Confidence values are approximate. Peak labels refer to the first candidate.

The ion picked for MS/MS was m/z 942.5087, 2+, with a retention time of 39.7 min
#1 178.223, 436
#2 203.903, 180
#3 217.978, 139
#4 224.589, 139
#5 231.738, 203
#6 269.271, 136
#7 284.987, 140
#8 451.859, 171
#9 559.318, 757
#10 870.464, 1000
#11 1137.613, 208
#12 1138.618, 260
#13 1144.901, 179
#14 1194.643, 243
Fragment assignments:
mz,ion
559.318,y5
870.464,y8 +PVD
1137.613,y11 +PGI
1194.643,y12 +G
1138.618,y11 M+1
Best hit: VTVSTTTGPGIPVDPSVTR, toss-up, 60%
Precursor neutral mass: 1883.003 Da

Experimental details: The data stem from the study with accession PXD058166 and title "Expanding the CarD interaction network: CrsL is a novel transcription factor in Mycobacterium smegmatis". The sample was prepared from Mycolicibacterium smegmatis. Sample conditions: material: cells; genotype: ApeB-FLAG; treatment: anhydrotetracycline induction; dose: 10 ng/mL anhydrotetracycline; time: exponential phase (6 h); medium: Middlebrook 7H9 with 0.2% glycerol and 0.05% Tween 80; extract: anti-FLAG immunoprecipitation eluate. Peptides were produced with trypsin as the protease. Instrument: Orbitrap Fusion Lumos; fragmentation: HCD.